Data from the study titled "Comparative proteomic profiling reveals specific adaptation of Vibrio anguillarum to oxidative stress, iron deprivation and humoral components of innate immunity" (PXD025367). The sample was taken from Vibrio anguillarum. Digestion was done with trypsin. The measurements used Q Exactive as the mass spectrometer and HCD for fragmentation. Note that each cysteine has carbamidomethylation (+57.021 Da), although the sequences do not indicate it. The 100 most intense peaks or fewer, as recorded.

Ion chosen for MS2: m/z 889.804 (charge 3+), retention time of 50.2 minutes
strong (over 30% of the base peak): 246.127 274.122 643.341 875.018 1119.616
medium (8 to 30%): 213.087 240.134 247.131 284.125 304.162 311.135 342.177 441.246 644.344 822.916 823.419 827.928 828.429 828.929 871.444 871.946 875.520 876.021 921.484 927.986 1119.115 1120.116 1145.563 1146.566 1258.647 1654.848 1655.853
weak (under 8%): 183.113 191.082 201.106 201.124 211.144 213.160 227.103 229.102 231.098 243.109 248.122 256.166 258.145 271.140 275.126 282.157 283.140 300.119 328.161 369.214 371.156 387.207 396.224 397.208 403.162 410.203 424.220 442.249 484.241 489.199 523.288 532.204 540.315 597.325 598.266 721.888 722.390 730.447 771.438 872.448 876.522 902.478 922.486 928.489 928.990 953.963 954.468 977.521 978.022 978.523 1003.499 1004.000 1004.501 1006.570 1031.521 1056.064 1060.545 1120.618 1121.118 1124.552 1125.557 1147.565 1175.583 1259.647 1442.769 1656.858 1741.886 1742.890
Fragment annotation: 304.162 y2 +ER, 643.341 y5 +PLE, 771.438 y6 +K, 902.478 y7 +M, 1031.521 y8 +E, 1145.563 y9 +N, 1258.647 y10 +I, 1442.769 y12 +AL, 721.888 y12(2+), 1654.848 y14 +PD, 827.928 y14(2+), 1741.886 y15 +S, 871.444 y15(2+), 927.986 y16(2+) +L, 977.521 y17(2+) +V, 274.122 b2 +CI, 387.207 b3 +I, 598.266 b6-17, 246.127 a2, 183.113 internal LS-18, 201.124 internal LS, 211.144 internal PL, 213.087 internal PD, 213.160 internal VL, 256.166 internal GVV, 271.140 internal NGV, 284.125 internal PDA, 300.119 internal SPD, 328.161 internal GNGV, 342.177 internal IGNG, 371.156 internal SPDA, 397.208 internal PDAL, 247.131 a2+i, 275.126 b2+i, 644.344 y5+i, 722.390 y12(2+)+i, 828.429 y14(2+)+i, 828.929 y14(2+)+2i, 871.946 y15(2+)+i, 872.448 y15(2+)+2i, 928.489 y16(2+)+i, 928.990 y16(2+)+2i, 978.022 y17(2+)+i, 978.523 y17(2+)+2i, 1146.566 y9+i, 1147.565 y9+2i, 1259.647 y10+i, 1655.853 y14+i, 1656.858 y14+2i, 1742.890 y15+i
Proposed peptide: CIIGNGVVLSPDALINEMKPLEER
ID confidence: confident, 99%
Modified residues: only the fixed ones; Formula: C115H195N31O37S2; Explained intensity: 57%; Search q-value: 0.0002; Protein: Adenylosuccinate synthetase (purA, A0ABD4QTR5); Position in protein: 67-90; Organism: Vibrio anguillarum; Residues the ladder does not order: C1-I2, G4-V7, P11-D12, A13-L14, P20-E22, E23-R24